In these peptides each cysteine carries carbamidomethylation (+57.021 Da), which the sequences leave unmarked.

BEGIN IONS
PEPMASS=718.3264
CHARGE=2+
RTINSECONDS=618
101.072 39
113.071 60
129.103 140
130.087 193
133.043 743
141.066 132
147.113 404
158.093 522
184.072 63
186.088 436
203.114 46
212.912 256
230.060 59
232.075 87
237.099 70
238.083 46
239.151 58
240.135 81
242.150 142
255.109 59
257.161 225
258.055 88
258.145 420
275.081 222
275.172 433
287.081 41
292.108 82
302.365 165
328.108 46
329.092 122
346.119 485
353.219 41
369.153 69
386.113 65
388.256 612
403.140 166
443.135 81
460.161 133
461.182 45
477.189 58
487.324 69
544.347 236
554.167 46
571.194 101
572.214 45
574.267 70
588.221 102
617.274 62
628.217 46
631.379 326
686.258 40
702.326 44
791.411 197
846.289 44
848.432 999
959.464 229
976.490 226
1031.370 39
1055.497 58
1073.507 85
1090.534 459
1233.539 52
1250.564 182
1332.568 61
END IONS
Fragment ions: y1 +K (147.113) | y2 +Q (275.172) | y3 +I (388.256) | y4 +V (487.324) | y5 +G (544.347) | y6 +S (631.379) | y7 +C (791.411) | y8 +G (848.432) | y9 +Q (976.490) | y10 +N (1090.534) | y11 +C (1250.564) | b2 +NA (186.088) | b3 +C (346.119) | b4 +N (460.161) | b5 +Q (588.221) | y1-H2O (129.103) | y1-NH3 (130.087) | y2-H2O (257.161) | y2-NH3 (258.145) | y9-NH3 (959.464) | y10-NH3 (1073.507) | y11-NH3 (1233.539) | y11-NH3++ (617.274) | b3-H2O (328.108) | b3-NH3 (329.092) | b4-NH3 (443.135) | b5-NH3 (571.194) | b6-NH3 (628.217) | b10-NH3 (1031.370) | a2 (158.093) | int. AC (232.075) | int. IQ (242.150) | int. CN (275.081) | int. CNQ (403.140) | imm(Q) (101.072) | imm(C(cam)) (133.043)
Interpretation: NACNQGCSGVIQK, almost certain
Modified residues: only the fixed ones; Molecular formula: C55H94N20O21S2; Monoisotopic mass: 1434.6344 Da; Precursor error: +2.7 ppm; Peptide ends: one end was not made by the enzyme; Residues the ladder does not order: N1-A2

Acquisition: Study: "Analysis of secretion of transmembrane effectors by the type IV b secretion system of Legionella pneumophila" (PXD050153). The specimen is from Legionella pneumophila. Digestion protease: trypsin. Mass spectrometer: Q Exactive. Fragmentation method: HCD.